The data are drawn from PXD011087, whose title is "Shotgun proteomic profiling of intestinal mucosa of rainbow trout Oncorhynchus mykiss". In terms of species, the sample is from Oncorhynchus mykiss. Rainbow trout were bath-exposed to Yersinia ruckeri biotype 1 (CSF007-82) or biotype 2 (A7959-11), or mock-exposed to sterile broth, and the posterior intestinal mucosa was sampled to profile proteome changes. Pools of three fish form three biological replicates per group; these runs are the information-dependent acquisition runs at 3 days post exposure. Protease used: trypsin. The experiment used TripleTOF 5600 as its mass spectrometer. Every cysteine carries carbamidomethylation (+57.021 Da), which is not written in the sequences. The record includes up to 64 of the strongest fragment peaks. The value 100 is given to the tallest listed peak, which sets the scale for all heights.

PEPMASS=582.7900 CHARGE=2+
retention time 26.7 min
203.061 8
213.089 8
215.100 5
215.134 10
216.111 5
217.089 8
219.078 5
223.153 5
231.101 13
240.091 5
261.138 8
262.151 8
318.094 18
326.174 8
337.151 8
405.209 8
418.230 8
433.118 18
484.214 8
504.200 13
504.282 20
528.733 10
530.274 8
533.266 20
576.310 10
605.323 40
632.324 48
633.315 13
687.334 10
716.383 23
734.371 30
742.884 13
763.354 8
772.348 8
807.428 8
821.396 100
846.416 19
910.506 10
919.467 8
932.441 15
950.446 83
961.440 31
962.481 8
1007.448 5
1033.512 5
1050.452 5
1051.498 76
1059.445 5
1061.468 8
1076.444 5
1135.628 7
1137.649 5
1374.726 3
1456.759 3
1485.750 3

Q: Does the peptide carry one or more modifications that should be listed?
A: Modifications to report: none.

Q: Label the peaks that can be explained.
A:
262.15 → y2
504.28 → y4
605.32 → y5
734.37 → y6
821.40 → y7
950.45 → y8
1051.50 → y9
932.44 → y8-H2O
326.17 → b3-H2O
772.35 → b7-H2O

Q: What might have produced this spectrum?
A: {"ITESETEISR": "99%"}
Likely also present: SDDDVVDAAEK (2+, m/z 582.26): b3 318.09, y4 418.23, b4 433.12, y6 632.32